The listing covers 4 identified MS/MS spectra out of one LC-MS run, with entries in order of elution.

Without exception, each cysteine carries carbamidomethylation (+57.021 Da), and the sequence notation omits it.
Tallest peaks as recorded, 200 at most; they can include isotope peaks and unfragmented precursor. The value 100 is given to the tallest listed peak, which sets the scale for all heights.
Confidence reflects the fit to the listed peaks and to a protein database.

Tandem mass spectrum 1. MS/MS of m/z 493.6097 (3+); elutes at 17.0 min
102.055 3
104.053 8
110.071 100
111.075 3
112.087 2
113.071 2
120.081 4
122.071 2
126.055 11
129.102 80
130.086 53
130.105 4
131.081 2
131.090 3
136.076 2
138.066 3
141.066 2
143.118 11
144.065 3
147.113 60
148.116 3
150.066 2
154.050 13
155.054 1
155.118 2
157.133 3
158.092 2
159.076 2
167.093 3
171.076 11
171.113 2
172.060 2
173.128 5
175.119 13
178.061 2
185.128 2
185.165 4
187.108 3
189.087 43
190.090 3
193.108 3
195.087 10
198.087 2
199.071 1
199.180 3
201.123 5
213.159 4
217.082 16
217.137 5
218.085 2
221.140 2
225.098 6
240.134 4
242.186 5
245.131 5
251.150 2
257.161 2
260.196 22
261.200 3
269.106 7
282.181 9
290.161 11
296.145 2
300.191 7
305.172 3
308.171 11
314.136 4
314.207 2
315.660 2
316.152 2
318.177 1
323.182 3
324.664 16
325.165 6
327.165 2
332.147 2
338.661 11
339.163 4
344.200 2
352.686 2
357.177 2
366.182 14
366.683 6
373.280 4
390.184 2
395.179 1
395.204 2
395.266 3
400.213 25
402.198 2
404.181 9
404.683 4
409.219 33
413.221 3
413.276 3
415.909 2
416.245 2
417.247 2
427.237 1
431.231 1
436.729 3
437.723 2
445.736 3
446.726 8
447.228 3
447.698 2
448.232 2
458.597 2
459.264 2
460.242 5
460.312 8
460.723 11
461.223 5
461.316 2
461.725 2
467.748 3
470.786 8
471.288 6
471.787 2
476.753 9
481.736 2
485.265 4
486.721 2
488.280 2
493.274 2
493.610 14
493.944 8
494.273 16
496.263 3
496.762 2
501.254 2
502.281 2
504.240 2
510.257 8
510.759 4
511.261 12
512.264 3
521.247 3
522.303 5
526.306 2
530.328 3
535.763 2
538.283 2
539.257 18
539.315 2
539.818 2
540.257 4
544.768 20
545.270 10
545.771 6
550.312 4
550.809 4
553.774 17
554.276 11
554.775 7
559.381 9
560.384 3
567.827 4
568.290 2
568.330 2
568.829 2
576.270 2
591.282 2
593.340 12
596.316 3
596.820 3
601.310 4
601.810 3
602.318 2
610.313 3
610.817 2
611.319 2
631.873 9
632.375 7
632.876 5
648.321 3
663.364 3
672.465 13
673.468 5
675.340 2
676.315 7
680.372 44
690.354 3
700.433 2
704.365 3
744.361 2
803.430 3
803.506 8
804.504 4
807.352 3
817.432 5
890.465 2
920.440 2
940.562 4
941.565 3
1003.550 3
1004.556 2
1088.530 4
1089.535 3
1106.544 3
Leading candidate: SEKGHHMLVSIIK - almost certain
Bond coverage: 11 of 12 | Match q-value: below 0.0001 | Protein's organism: Aliivibrio salmonicida
Fragment matches: y1 = 147.113; y2 = 260.196; y3 = 373.280; y4 = 460.312; y5 = 559.381; y6 = 672.465; y7 = 803.506; y8 = 940.562; y8(2+) = 470.786; y9(2+) = 539.315; y10(2+) = 567.827; y11(2+) = 631.873; b2 = 217.082; b4 = 402.198; b5 = 539.257; b6 = 676.315; b6(2+) = 338.661; b7 = 807.352; b7(2+) = 404.181; b8 = 920.440; b8(2+) = 460.723; b9(2+) = 510.257; b10 = 1106.544; b10(2+) = 553.774; b11(2+) = 610.313; y1-H2O = 129.102; y1-NH3 = 130.086; y2-H2O = 242.186; b2-H2O = 199.071; b3-H2O = 327.165; b5-H2O = 521.247; b7-H2O(2+) = 395.179; b9-H2O(2+) = 501.254; b10-H2O = 1088.530; b10-H2O(2+) = 544.768; b11-H2O(2+) = 601.310; a2 = 189.087; a5 = 511.261; a6 = 648.321; precursor(3+) = 493.610; int. GH-CO = 167.093; int. SI-CO = 173.128; int. LV-CO = 185.165; int. VS = 187.108; int. GH = 195.087; int. SI = 201.123; int. LV = 213.159; int. ML-CO = 217.137; int. ML = 245.131; int. HM = 269.106; int. LVS-H2O = 282.181; int. LVS = 300.191; int. SII = 314.207; int. KGH = 323.182; int. GHH = 332.147; int. MLV = 344.200; int. LVSI = 413.276; int. MLVS = 431.231; int. KGHH = 460.242; immonium E = 102.055; immonium M = 104.053; immonium H = 110.071; immonium H+i = 111.075; y1-H2O+i = 130.105; y1-NH3+i = 131.090; y1+i = 148.116; a2+i = 190.090; b2+i = 218.085; y2+i = 261.200; b6(2+)+i = 339.163; b7(2+)+i = 404.683; b8(2+)+i = 461.223; y4+i = 461.316; b8(2+)+2i = 461.725; y8(2+)+i = 471.288; y8(2+)+2i = 471.787; precursor(3+)+i = 493.944; b9(2+)+i = 510.759; a5+i = 512.264; y9(2+)+i = 539.818; b5+i = 540.257; b10-H2O(2+)+i = 545.270; b10-H2O(2+)+2i = 545.771; b10(2+)+i = 554.276; b10(2+)+2i = 554.775; y5+i = 560.384; y10(2+)+i = 568.330; y10(2+)+2i = 568.829; b11-H2O(2+)+i = 601.810; b11(2+)+i = 610.817; b11(2+)+2i = 611.319; y11(2+)+i = 632.375; y11(2+)+2i = 632.876; y6+i = 673.468; y7+i = 804.504; y8+i = 941.565; b10-H2O+i = 1089.535
Likely interfering peptide: GLHSAFTVR (2+, m/z 494.27): b2 = 171.113; y1 = 175.119; b3 = 308.171; b4 = 395.204; y4 = 522.303; y5 = 593.340; y6 = 680.372; y7 = 817.432

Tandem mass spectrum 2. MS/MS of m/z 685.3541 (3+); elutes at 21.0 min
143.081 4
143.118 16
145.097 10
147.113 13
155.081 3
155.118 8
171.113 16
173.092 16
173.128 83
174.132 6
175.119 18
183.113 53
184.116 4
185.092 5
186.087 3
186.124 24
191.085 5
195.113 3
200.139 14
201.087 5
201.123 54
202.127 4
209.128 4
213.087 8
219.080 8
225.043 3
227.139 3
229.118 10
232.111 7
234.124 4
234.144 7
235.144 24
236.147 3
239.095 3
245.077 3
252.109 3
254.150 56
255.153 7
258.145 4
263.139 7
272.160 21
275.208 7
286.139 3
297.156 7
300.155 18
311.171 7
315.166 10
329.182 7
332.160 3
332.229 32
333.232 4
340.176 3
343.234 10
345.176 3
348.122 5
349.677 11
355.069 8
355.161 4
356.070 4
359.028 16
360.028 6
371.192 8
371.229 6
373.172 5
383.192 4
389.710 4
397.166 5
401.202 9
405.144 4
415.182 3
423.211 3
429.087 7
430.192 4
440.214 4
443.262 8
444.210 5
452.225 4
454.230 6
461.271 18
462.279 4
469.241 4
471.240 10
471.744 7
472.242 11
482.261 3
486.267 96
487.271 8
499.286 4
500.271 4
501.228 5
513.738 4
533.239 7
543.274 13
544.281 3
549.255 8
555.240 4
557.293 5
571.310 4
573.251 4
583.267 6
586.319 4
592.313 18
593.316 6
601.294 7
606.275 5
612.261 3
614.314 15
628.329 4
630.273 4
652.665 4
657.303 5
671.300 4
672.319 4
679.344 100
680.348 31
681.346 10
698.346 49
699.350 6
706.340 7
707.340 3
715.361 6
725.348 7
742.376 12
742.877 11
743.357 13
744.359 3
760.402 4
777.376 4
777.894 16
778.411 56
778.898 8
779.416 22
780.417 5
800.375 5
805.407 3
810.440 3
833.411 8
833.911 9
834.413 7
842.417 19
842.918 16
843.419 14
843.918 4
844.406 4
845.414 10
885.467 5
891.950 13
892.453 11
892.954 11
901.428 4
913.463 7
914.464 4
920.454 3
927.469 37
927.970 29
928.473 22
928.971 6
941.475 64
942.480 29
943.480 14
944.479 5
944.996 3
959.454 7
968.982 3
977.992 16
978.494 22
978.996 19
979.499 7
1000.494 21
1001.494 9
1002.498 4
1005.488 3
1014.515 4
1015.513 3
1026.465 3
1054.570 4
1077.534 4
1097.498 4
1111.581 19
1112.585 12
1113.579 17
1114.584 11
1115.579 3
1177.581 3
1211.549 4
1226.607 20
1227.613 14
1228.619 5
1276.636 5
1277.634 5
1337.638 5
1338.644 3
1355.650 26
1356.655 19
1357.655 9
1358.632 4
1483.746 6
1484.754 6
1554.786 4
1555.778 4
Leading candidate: VTAVEAKEDGIYVSMEGKK - almost certain
Bond coverage: 18 of 18 | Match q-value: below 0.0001 | Protein's organism: Aliivibrio salmonicida
Fragment matches: y1 = 147.113; y2 = 275.208; y3 = 332.229; y4 = 461.271; y5 = 592.313; y6 = 679.344; y6(2+) = 340.176; y7 = 778.411; y7(2+) = 389.710; y8 = 941.475; y8(2+) = 471.240; y10 = 1111.581; y11 = 1226.607; y12 = 1355.650; y13 = 1483.746; y13(2+) = 742.376; y14 = 1554.786; y14(2+) = 777.894; y15(2+) = 842.417; y16(2+) = 891.950; y17(2+) = 927.469; y18(2+) = 977.992; b2 = 201.123; b3 = 272.160; b4 = 371.229; b5 = 500.271; b6 = 571.310; b9(2+) = 472.242; b10 = 1000.494; b11 = 1113.579; b11(2+) = 557.293; b12 = 1276.636; y4-H2O = 443.262; y7-H2O = 760.402; y12-H2O = 1337.638; y15-H2O(2+) = 833.411; y18-H2O(2+) = 968.982; b2-H2O = 183.113; b3-H2O = 254.150; b5-H2O = 482.261; b8-H2O = 810.440; a2 = 173.128; a4 = 343.234; int. AV-CO = 143.118; int. TA-CO = 145.097; int. TA-H2O = 155.081; int. AV = 171.113; int. TA = 173.092; int. GK = 186.124; int. SM-CO = 191.085; int. AK = 200.139; int. EA = 201.087; int. SM = 219.080; int. VE = 229.118; int. YV-CO = 235.144; int. ED = 245.077; int. KE = 258.145; int. YV = 263.139; int. DGI = 286.139; int. AVE = 300.155; int. EAK-H2O = 311.171; int. EAK = 329.182; int. SME = 348.122; int. KED-H2O = 355.161; int. AVEA = 371.192; int. KED = 373.172; int. TAVE = 401.202; int. SMEG = 405.144; int. EDGI = 415.182; int. KEDG = 430.192; int. AKED = 444.210; a2+i = 174.132; b2-H2O+i = 184.116; b2+i = 202.127; int. YV-CO+i = 236.147; b3-H2O+i = 255.153; y3+i = 333.232; y4+i = 462.279; y8(2+)+i = 471.744; y5+i = 593.316; y6+i = 680.348; y6+2i = 681.346; y13(2+)+i = 742.877; y7+i = 779.416; y7+2i = 780.417; y15-H2O(2+)+i = 833.911; y15-H2O(2+)+2i = 834.413; y15(2+)+i = 842.918; y15(2+)+2i = 843.419; y15(2+)+3i = 843.918; y16(2+)+i = 892.453; y16(2+)+2i = 892.954; y17(2+)+i = 927.970; y17(2+)+2i = 928.473; y17(2+)+3i = 928.971; y8+i = 942.480; y8+2i = 943.480; y8+3i = 944.479; y18(2+)+i = 978.494; y18(2+)+2i = 978.996; y18(2+)+3i = 979.499; b10+i = 1001.494; b10+2i = 1002.498; y10+i = 1112.585; b11+i = 1114.584; b11+2i = 1115.579; y11+i = 1227.613; y11+2i = 1228.619; b12+i = 1277.634; y12-H2O+i = 1338.644; y12+i = 1356.655; y12+2i = 1357.655; y13+i = 1484.754; y14+i = 1555.778
Likely interfering peptide: TVNHMKDEAANFPDPVDR (3+, m/z 685.99): y1 = 175.119; b3 = 315.166; b4 = 452.225; y4 = 486.267; b5 = 583.267; y5 = 601.294; y6 = 698.346; y7 = 845.414; y8 = 959.454; b9 = 1026.465; b10 = 1097.498; b11 = 1211.549

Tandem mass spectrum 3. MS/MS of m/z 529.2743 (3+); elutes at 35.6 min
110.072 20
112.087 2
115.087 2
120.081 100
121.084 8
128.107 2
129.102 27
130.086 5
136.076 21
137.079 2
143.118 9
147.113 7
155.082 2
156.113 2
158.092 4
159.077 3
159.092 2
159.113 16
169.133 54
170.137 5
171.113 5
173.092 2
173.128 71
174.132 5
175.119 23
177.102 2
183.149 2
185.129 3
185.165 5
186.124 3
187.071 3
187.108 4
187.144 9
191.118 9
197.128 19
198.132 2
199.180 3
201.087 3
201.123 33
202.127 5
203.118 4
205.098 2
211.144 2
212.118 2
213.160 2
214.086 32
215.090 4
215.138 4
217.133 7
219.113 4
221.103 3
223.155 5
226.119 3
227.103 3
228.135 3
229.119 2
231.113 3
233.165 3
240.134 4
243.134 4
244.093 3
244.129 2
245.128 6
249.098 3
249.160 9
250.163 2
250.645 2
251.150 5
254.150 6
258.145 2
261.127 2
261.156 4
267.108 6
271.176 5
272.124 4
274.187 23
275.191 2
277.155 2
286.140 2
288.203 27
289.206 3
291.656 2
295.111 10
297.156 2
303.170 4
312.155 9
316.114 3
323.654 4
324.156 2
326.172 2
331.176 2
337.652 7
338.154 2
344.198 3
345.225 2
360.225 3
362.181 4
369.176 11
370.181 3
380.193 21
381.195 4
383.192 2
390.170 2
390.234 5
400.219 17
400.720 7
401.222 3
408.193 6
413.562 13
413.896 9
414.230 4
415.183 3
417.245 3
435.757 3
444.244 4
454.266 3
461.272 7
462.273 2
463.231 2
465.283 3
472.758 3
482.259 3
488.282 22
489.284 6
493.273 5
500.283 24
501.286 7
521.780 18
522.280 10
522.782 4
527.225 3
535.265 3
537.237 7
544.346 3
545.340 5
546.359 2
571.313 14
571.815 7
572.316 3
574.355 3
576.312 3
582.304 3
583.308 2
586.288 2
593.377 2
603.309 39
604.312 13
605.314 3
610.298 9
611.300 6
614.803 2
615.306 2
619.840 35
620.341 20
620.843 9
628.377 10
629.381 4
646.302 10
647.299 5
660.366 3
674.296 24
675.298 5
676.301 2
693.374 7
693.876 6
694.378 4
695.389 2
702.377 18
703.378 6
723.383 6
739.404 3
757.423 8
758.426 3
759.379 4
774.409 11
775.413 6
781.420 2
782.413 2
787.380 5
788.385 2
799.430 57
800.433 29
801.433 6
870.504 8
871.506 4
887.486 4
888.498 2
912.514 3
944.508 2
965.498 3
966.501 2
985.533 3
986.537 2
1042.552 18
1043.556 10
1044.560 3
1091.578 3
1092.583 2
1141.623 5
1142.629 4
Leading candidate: FM(ox)LEHIPVDAELR - almost certain
Bond coverage: 11 of 12 | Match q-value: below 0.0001 | Protein's organism: Aliivibrio salmonicida
Fragment matches: y1 = 175.119; y2 = 288.203; y3 = 417.245; y4 = 488.282; y5 = 603.309; y6 = 702.377; y7 = 799.430; y7(2+) = 400.219; y8 = 912.514; b2 = 295.111; b3 = 408.193; b4 = 537.237; b5 = 674.296; b5(2+) = 337.652; b6 = 787.380; y1-NH3 = 158.092; y2-NH3 = 271.176; y5-NH3 = 586.288; y7-H2O = 781.420; b2-CH4SO = 231.113; b3-CH4SO = 344.198; b5-CH4SO = 610.298; b6-CH4SO = 723.383; b8-H2O = 965.498; a5 = 646.302; int. VDA = 286.140; int. PVD = 312.155; int. DAE = 316.114; int. LEH-H2O = 362.181; int. LEH = 380.193; int. PVDA = 383.192; int. M(ox)LE = 390.170; int. VDAE = 415.183; int. LEHI = 493.273; int. M(ox)LEH = 527.225; immonium H = 110.072; immonium R-NH3 = 112.087; immonium F = 120.081; immonium F+i = 121.084; y2+i = 289.206; b5(2+)+i = 338.154; int. LEH+i = 381.195; y7(2+)+i = 400.720; y7(2+)+2i = 401.222; y4+i = 489.284; y5+i = 604.312; y5+2i = 605.314; b5-CH4SO+i = 611.300; a5+i = 647.299; b5+i = 675.298; b5+2i = 676.301; y6+i = 703.378; b6+i = 788.385; y7+i = 800.433; y7+2i = 801.433; b8-H2O+i = 966.501
Likely interfering peptide: SLFPVGDLEKPEVR (3+, m/z 529.29): b2 = 201.123; y2 = 274.187; y4 = 500.283; y5 = 628.377; y6 = 757.423; y7 = 870.504; y8 = 985.533; y9 = 1042.552; y10 = 1141.623

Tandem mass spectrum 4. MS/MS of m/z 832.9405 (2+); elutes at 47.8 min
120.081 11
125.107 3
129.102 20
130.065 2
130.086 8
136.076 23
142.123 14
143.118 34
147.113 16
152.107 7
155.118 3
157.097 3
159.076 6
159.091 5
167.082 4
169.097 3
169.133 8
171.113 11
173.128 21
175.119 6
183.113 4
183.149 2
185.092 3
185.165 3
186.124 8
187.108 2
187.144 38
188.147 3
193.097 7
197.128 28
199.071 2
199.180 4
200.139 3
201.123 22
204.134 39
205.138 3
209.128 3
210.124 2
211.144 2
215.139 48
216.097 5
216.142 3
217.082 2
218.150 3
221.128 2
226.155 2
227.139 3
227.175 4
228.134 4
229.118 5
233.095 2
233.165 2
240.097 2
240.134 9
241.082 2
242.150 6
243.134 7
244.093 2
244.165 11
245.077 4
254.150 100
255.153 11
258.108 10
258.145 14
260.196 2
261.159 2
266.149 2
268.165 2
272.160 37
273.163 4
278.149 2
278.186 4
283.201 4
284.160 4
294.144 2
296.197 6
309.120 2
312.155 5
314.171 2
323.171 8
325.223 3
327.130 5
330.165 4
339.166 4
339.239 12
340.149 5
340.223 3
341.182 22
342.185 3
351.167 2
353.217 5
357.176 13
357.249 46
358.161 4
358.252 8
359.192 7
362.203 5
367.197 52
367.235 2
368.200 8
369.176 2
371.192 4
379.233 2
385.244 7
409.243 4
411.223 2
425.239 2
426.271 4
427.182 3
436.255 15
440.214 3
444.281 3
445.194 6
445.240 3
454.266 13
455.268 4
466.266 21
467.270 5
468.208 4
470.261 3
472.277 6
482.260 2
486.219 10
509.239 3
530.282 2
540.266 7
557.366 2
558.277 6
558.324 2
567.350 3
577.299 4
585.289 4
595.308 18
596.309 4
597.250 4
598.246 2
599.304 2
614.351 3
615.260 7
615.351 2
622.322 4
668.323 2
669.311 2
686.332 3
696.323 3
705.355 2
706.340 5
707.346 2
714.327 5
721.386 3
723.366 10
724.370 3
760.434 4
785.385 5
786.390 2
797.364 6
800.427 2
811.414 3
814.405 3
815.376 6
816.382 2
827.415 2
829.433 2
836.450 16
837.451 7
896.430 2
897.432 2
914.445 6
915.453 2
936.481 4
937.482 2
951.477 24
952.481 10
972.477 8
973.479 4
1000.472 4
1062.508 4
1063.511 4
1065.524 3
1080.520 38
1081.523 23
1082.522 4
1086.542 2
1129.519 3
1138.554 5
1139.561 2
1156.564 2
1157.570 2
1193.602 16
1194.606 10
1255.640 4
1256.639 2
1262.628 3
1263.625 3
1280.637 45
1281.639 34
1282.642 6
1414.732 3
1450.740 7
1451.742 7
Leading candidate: LTGISIEDLQEVYGK - almost certain
Bond coverage: 13 of 14 | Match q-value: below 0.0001 | Protein's organism: Aliivibrio salmonicida
Fragment matches: y1 = 147.113; y2 = 204.134; y3 = 367.197; y4 = 466.266; y5 = 595.308; y6 = 723.366; y7 = 836.450; y8 = 951.477; y9 = 1080.520; y10 = 1193.602; y11 = 1280.637; y13 = 1450.740; b2 = 215.139; b3 = 272.160; b4 = 385.244; b5 = 472.277; b8 = 829.433; y1-H2O = 129.102; y1-NH3 = 130.086; y2-NH3 = 187.108; y5-H2O = 577.299; y6-H2O = 705.355; y6-NH3 = 706.340; y9-H2O = 1062.508; y11-H2O = 1262.628; b2-H2O = 197.128; b3-H2O = 254.150; b4-H2O = 367.235; b5-H2O = 454.266; b6-H2O = 567.350; b8-H2O = 811.414; a2 = 187.144; a3 = 244.165; a4 = 357.249; a5 = 444.281; int. GI-CO = 143.118; int. TG = 159.076; int. GI = 171.113; int. IS-CO = 173.128; int. IS-H2O = 183.113; int. IS = 201.123; int. ED-CO = 217.082; int. DL = 229.118; int. QE-H2O = 240.097; int. GIS-H2O = 240.134; int. LQ = 242.150; int. IE = 243.134; int. ED = 245.077; int. QE = 258.108; int. GIS = 258.145; int. SIE-H2O = 312.155; int. SIE = 330.165; int. IED-H2O = 340.149; int. DLQ = 357.176; int. IED = 358.161; int. TGIS = 359.192; int. LQE = 371.192; int. SIED = 445.194; int. LQEV = 470.261; int. EDLQ = 486.219; immonium Y = 136.076; a2+i = 188.147; y2+i = 205.138; b2+i = 216.142; b3-H2O+i = 255.153; b3+i = 273.163; a4+i = 358.252; y3+i = 368.200; b5-H2O+i = 455.268; y4+i = 467.270; y5+i = 596.309; y6-NH3+i = 707.346; y6+i = 724.370; y7+i = 837.451; y8+i = 952.481; y9-H2O+i = 1063.511; y9+i = 1081.523; y9+2i = 1082.522; y10+i = 1194.606; y11-H2O+i = 1263.625; y11+i = 1281.639; y11+2i = 1282.642; y13+i = 1451.742
Likely interfering peptide: KGDLSIWGDPSVLESQYLM(ox)GSAK (3+, m/z 833.08): b2 = 186.124; y2 = 218.150; y4 = 362.203; y5 = 509.239; b6 = 614.351; y6 = 622.322; y7 = 785.385; b7 = 800.427; b9 = 972.477; y9 = 1000.472; y10 = 1129.519; b11 = 1156.564

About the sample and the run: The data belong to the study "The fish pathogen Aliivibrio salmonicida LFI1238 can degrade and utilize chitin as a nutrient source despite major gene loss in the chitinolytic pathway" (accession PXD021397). Source organism: Aliivibrio salmonicida LFI1238. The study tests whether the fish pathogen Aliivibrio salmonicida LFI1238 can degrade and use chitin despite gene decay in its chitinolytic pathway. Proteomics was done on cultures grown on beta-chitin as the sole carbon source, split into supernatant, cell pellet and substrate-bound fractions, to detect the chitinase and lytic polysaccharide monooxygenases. The sample: strain: LFI1238; medium: minimal medium with 1% beta-chitin as sole carbon source; time: mid-exponential phase. The proteins had been digested by trypsin. Spectra from Q Exactive, fragmentation method HCD.